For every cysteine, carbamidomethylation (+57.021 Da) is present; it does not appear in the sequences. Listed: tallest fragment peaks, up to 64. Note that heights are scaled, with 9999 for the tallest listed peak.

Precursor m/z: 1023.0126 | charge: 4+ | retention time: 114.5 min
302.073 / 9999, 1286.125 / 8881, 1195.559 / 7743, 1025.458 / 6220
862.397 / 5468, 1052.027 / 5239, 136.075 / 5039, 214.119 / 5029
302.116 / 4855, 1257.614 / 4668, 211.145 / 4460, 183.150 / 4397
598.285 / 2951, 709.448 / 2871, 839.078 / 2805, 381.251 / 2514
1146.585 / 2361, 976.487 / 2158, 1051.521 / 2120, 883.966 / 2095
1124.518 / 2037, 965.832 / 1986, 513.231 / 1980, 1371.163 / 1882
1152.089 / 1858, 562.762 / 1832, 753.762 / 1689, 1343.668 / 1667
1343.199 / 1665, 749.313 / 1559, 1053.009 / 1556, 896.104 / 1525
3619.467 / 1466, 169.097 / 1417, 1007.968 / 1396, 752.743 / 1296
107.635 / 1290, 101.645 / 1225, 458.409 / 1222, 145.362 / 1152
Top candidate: NPAYSDTLYVAPLIGPDTVSTM[+15.9949]PDQALEAFADHGIVKR [very likely, 85%]; else something else [long shot, 15%]
PTMs: oxidation on M22
Formula: C182H282N46O59S
Error: +0.3 ppm
Matched intensity: 46%
Bond coverage: 10 of 37
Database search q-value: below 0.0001
Observed mass: 4088.021 Da
Peak labels: y24++ = 1286.125, b11+ = 1195.559, b9+ = 1025.458, b8+ = 862.397, y19++ isotope = 1052.027, immonium Y = 136.075, y23++ = 1257.614, y6+ = 709.448, internal-VAPL = 381.251, y19++ = 1051.521, y16++ = 883.966, b10+ = 1124.518, b7+ = 749.313

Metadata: The sample originates from Arabidopsis thaliana. The sample: strain: Columbia-0; genotype: wild type. The enzyme used for digestion was trypsin. Which instrument and fragmentation? Q Exactive HF and HCD.